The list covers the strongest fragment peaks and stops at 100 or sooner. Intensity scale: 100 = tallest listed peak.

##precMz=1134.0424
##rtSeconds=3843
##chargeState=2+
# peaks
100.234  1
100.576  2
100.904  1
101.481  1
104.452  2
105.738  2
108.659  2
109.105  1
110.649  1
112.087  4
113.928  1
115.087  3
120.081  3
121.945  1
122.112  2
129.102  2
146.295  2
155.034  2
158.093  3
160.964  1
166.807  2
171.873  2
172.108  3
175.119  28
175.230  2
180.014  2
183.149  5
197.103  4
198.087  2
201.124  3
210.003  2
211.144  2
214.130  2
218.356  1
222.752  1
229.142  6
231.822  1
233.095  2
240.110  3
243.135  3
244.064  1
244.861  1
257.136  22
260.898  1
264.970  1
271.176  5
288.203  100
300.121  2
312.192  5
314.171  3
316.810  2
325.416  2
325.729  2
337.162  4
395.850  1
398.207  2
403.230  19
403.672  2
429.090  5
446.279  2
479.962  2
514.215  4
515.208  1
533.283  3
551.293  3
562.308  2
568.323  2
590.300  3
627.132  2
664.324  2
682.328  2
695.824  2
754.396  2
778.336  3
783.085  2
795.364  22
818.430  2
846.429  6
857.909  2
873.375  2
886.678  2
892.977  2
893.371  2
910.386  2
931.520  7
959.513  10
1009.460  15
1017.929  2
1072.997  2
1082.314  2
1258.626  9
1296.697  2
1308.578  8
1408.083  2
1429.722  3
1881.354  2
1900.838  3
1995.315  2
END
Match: [Carbamyl]-GRPITMFIPSDVDNYDDIR (confidence 99%)
PTMs: carbamylation on the N-terminus | Matched intensity: 72% | Cleavages seen: 10 of 18 | From protein: Echinoderm microtubule-associated protein-like 4 (EML4, Q9HC35) | Taxon: Homo sapiens | Observed mass: 2266.070 Da | Residues whose order the peaks leave open: G1-R2, P3-T5, M6-F7, P9-D11, N14-D16
Identified fragments:
  112.087 Imm-R-NH3
  120.081 Imm-F
  158.093 y1-NH3
  175.119 y1
  183.149 int(PI-CO)
  211.144 int(PI)
  229.142 a2
  233.095 int(TM)
  240.110 b2-NH3
  257.136 b2
  271.176 y2-NH3
  288.203 y2
  300.121 int(PSD)
  312.192 int(PIT)
  337.162 b3-NH3
  403.230 y3
  514.215 int(PSDVD)
  551.293 b5-NH3
  568.323 b5
  590.300 int(PITMF)
  682.328 b6-NH3
  778.336 y6-NH3
  795.364 y6
  818.430 a7
  846.429 b7
  893.371 y7-NH3
  910.386 y7
  931.520 a8
  959.513 b8
  1009.460 y8
  1258.626 b11
  1308.578 y11

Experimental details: The material is from Homo sapiens. The sample: clinical group: histologically normal; time: adult; material: CD4+ T cells; extract: basic reversed-phase peptide fractionation; method: basic reversed-phase fractionation, LTQ Orbitrap Velos; fraction: 22. Cleavage enzyme: trypsin. Fragmented using HCD.